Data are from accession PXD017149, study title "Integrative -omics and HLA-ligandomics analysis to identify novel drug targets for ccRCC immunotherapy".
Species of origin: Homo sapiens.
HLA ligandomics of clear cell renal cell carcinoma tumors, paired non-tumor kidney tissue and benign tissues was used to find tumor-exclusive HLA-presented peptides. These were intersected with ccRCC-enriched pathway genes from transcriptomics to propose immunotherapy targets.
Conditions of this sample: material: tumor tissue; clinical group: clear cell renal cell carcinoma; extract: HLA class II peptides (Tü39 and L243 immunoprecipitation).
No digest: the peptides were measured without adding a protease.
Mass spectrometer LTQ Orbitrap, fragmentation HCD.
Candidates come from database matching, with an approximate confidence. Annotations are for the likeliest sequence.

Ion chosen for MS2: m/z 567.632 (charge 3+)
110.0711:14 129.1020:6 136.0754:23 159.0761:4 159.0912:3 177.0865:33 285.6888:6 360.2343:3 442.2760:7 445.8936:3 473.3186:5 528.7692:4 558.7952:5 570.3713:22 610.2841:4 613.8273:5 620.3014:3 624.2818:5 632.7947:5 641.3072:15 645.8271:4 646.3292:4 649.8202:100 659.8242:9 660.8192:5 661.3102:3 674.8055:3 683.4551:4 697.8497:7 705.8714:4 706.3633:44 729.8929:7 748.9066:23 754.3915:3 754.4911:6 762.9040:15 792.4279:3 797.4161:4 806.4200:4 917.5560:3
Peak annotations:
mz,ion
649.8202,b10++
706.3633,b11++
177.0865,y2
762.9040,b12++
641.3072,b10-NH3++
729.8929,y12++
697.8497,b11-NH3++
159.0761,y2-H2O
797.4161,b13-H2O++
806.4200,b13++
159.0912,imm W
754.3915,b12-NH3++
Ranked matches:
* NQNIRTWRNDLISA (90%)
Mods: none; Elemental formula: C72H117N25O23; Monoisotopic mass: 1699.8754 Da; Share of listed intensity explained: 55%; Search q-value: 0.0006; Organism: Homo sapiens; Precursor neutral mass: 1699.874 Da; Stretches of unproven order: N1-Q2, N3-D10
Probably co-isolated: TPYRQWYESHYALPLGRK (4+, m/z 567.04): y3 360.2343, y4 473.3186, y5 570.3713, b5 646.3292, y6 683.4551, y7 754.4911, y8 917.5560